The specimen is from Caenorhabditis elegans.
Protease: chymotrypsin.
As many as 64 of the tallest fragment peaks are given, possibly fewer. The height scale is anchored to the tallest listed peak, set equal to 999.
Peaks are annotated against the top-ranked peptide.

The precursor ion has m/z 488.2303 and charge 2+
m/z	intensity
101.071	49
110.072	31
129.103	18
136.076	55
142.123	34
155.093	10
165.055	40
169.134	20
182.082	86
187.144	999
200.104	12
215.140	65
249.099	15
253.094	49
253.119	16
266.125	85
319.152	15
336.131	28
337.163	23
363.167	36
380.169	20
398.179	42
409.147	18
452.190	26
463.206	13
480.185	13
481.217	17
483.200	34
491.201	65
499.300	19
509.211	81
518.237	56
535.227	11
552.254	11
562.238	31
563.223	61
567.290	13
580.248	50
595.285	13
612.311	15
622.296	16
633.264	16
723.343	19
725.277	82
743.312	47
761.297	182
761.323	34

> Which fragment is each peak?
  182.082 y1 +Y
  253.119 y2 +A
  518.237 y4 +HQ
  633.264 y5 +D
  761.323 y6 +Q
  215.140 b2 +TI
  595.285 b5 +QDH
  723.343 b6 +Q
  363.167 y3-H2O
  743.312 y6-H2O
  187.144 a2
  567.290 a5
  200.104 internal-QA
  253.094 internal-DH
  266.125 internal-HQ
  337.163 internal-HQA
  452.190 internal-DHQA
  509.211 internal-QDHQ
  101.071 Q immonium
  110.072 H immonium
  136.076 Y immonium

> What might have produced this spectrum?
TIQDHQAY (0.99)

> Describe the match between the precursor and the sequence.
The theoretical value, m/z 488.2302, yields a relative error of +0.3 ppm.

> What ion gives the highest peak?
The ion at m/z 187.144 is a2, corresponding to the first 2 residues (TI), charge 1+, minus CO.

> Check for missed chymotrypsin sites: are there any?
The peptide contains none.

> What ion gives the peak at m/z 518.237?
That's y4 at m/z 518.237, in other words the last 4 residues (HQAY), charge 1+.